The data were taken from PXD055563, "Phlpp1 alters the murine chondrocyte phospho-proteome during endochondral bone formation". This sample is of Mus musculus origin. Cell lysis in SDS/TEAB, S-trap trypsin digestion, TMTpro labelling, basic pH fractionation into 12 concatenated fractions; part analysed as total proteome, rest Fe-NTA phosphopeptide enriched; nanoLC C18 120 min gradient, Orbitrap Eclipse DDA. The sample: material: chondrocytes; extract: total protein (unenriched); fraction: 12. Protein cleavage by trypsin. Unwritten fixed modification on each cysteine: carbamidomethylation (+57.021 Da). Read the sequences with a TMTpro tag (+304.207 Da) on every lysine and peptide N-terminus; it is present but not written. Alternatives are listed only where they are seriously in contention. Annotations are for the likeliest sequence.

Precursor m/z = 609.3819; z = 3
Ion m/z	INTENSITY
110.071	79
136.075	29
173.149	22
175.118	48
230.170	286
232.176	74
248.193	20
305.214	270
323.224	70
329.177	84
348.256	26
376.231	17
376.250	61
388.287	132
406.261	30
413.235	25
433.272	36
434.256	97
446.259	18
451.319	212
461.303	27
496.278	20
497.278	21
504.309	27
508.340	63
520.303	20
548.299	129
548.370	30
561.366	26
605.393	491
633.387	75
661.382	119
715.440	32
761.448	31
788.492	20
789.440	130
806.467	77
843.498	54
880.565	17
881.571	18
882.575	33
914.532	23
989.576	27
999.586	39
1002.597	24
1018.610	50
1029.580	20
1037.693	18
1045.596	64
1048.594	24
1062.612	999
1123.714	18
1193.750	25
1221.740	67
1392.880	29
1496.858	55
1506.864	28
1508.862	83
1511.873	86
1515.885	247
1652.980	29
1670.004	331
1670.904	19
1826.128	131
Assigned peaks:
* 451.319 = y(1)+
* 508.340 = y(2)+
* 605.393 = y(3)+
* 1037.693 = y(4)+
* 1392.880 = y(7)+
* 434.256 = b(1)+
* 548.299 = b(2)+
* 661.382 = b(3)+
* 789.440 = b(4)+
* 1221.740 = b(5)+
* 406.261 = a(1)+
* 520.303 = a(2)+
* 633.387 = a(3)+
* 761.448 = a(4)+
* 1193.750 = a(5)+
* 1826.128 = p+
* 715.440 = QKPG internal
* 788.492 = NIQK internal
* 305.214 = whole tag
ID: ENIQKPGK - 0.99
PTMs: only the fixed ones
Formula: C63[13C]21H143N15[15N]6O22
Precursor mass error: -0.2 ppm
Share of listed intensity explained: 36%
Bond coverage: 7 of 7
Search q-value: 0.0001
Protein match: Galectin-8 (Lgals8, Q9JL15)
Residues: 172-179
Species: Mus musculus
Observed mass: 1825.124 Da
Order not shown by the fragments: none